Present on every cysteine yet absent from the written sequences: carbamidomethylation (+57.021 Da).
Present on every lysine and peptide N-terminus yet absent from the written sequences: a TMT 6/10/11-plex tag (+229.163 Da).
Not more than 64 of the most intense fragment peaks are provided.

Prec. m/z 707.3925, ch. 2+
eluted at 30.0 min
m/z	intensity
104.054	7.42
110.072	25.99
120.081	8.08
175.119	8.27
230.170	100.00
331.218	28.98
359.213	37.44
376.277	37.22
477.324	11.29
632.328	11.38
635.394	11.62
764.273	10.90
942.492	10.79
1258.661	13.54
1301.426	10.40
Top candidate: EICFGTTK 0.99
PTMs: only the fixed ones | Monoisotopic mass: 1412.7739 Da | Matched intensity: 77% | Cleavages seen: 6 of 7 | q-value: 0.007 | Organism: Danio rerio | Order not fixed by the main ion series: G5-T6
Peak assignments: 120.081 = immonium F, 230.170 = intact tag, 331.218 = a1, 359.213 = b1, 376.277 = y1, 477.324 = y2, 632.328 = b3, 635.394 = y4, 942.492 = y6

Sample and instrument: The sample was taken from Danio rerio. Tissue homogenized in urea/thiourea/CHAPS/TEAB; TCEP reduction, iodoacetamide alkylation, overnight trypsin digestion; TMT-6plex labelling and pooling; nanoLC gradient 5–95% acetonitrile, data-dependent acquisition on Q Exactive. Sample conditions: material: testis; time: 21 days exposure. Proteins were subjected to digestion with trypsin. The instrument used was Q Exactive.